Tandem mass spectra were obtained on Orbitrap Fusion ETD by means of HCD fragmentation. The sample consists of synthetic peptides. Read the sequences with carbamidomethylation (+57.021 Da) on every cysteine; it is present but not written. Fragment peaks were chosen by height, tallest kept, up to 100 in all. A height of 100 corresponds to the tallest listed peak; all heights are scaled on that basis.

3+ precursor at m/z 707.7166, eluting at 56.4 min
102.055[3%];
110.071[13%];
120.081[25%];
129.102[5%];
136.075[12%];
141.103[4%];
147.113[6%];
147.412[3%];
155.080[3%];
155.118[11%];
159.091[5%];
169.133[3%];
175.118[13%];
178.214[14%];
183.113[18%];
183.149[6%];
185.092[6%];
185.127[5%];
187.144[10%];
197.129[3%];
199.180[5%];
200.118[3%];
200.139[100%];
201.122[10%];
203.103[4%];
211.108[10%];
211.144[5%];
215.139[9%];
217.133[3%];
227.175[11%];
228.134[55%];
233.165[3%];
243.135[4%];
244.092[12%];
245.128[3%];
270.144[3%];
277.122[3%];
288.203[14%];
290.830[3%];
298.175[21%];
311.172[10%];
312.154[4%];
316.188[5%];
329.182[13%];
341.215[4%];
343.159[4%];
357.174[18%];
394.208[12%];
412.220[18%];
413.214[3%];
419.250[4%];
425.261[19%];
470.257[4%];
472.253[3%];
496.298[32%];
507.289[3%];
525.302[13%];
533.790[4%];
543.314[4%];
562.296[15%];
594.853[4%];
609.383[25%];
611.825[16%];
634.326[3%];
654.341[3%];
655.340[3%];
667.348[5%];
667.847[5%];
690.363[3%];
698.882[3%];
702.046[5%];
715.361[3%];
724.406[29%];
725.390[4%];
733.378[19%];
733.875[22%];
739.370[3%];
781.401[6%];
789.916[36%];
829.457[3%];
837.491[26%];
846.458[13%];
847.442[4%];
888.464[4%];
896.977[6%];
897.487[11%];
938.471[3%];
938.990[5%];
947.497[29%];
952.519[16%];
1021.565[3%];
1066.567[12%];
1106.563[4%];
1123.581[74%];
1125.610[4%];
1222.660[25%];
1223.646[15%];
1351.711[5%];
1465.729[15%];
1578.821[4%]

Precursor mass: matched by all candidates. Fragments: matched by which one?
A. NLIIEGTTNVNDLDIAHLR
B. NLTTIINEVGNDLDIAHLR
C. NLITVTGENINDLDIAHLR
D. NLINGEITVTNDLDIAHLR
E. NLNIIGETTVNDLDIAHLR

NLTTIINEVGNDLDIAHLR, option B. b and y ions with a match: 14 for A, 26 for B, 14 for C, 14 for D and 13 for E.

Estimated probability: 99%
What each peak is:
200.14,a2
1123.58,y10
228.13,b2
789.92,y14++
496.30,y4
724.41,y6
947.50,y17++
837.49,y7
609.38,y5
1222.66,y11
733.88,y13++ isotope
298.18,internal LTT-H2O
425.26,y3
733.38,y13++
412.22,b4-H2O
357.17,internal INE
611.83,y11++
952.52,y8
1465.73,y13
1223.65,y11 isotope
562.30,y10++
288.20,y2
175.12,y1
329.18,b3
525.30,b5-H2O
110.07,imm(H)
846.46,y15++
244.09,internal NE
1066.57,y9
227.18,internal II
897.49,y16++ isotope
311.17,b3-H2O
211.11,b2-NH3
187.14,internal LT-CO
215.14,internal LT
896.98,y16++
781.40,y14-NH3++
185.09,internal TT-H2O
1351.71,y12
199.18,internal II-CO
938.99,y17-NH3++
667.85,y12-NH3++
667.35,y12-H2O++
185.13,internal IA
702.05,precursor-NH3+++
316.19,internal LTT
341.22,internal IIN
343.16,internal NEV
470.26,internal IINE
1578.82,y14
1106.56,y10-NH3
543.31,b5
312.15,b3-NH3
533.79,y9++
203.10,internal TT
888.46,y16-NH3++
419.25,y7++
102.06,imm(E)
197.13,internal LT-H2O